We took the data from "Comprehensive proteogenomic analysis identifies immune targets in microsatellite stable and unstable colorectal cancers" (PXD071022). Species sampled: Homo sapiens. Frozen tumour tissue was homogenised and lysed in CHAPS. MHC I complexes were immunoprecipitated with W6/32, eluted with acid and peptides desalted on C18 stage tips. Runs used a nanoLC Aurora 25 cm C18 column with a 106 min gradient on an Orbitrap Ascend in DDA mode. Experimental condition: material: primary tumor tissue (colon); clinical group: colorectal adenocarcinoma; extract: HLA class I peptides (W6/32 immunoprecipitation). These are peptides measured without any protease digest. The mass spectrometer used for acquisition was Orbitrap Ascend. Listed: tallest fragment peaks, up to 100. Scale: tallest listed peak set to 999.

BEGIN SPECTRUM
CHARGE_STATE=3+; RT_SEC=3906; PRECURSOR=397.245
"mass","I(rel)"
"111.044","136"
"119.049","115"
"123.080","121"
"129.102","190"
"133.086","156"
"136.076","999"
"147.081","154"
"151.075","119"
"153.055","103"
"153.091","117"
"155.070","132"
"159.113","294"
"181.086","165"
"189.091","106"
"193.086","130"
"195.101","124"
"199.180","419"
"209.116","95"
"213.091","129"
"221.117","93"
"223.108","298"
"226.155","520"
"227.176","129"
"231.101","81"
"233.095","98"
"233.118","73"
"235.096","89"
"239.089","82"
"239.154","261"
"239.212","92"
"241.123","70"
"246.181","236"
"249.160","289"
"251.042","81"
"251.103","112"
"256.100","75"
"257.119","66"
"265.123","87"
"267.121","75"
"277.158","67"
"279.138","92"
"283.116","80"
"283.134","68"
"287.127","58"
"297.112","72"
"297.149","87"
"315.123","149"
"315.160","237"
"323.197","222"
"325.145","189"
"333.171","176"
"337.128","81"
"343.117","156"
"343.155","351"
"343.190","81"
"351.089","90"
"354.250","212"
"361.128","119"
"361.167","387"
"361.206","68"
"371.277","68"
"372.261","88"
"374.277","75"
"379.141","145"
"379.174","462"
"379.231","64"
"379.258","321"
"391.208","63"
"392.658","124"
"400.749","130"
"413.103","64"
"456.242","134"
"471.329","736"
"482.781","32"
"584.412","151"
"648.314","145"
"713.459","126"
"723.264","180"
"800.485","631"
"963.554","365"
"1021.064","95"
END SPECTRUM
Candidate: LLYSEIPKKV
Certainty: 0.99
Modifications: none | Elemental formula: C57H96N12O15 | Backbone bonds with an ion: 7 of 9 | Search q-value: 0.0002 | Protein match: Dipeptidyl peptidase 9 (DPP9, Q86TI2) | Stretches of unproven order: K9-V10
Interpreted peaks: 136.076: immonium Y; 199.180: a2; 227.176: b2; 246.181: y2; 354.250: internal-PKK; 374.277: y3; 400.749: y7²⁺; 471.329: y4; 584.412: y5; 713.459: y6; 800.485: y7; 963.554: y8